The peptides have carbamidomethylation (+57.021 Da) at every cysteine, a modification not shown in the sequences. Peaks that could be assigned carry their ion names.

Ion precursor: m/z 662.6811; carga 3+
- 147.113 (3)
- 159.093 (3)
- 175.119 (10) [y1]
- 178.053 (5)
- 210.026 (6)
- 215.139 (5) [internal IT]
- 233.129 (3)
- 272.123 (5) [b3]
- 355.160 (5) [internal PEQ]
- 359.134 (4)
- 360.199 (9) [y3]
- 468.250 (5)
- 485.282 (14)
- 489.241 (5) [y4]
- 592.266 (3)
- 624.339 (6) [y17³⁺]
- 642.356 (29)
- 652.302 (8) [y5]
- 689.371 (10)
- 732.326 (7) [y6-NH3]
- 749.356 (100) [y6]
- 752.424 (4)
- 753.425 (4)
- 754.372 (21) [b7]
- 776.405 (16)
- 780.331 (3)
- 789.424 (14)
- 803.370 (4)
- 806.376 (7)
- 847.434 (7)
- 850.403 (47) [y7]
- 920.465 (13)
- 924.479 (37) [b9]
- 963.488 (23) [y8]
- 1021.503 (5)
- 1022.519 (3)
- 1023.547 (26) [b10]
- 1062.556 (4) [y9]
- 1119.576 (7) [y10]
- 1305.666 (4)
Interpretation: DGVKPEQIGVITPYEGQR
Confidence in the match: 0.99
Calculated mass: 1985.0218 Da
Precursor error: -0.2 ppm
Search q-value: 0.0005
From protein: ATP-dependent helicase NAM7 (NAM7, P30771)
Species: Saccharomyces cerevisiae
Precursor neutral mass: 1985.021 Da
Residues whose order the peaks leave open: G2-V3, K4-Q7, G16-Q17

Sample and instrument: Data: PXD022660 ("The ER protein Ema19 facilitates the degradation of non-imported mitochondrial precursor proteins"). The study covers Chlamydomonas reinhardtii and Saccharomyces cerevisiae. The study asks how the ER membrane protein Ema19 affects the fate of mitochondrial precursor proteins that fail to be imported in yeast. Conditions of this sample: material: cell lysate; medium: full medium with 2% glucose; extract: GFP-Trap co-immunoprecipitation, on-bead tryptic digest. The protease here was trypsin. The mass spectrometer used for acquisition was Q Exactive HF. Fragment peaks have been charge-reduced to 1+ wherever their charge could be determined.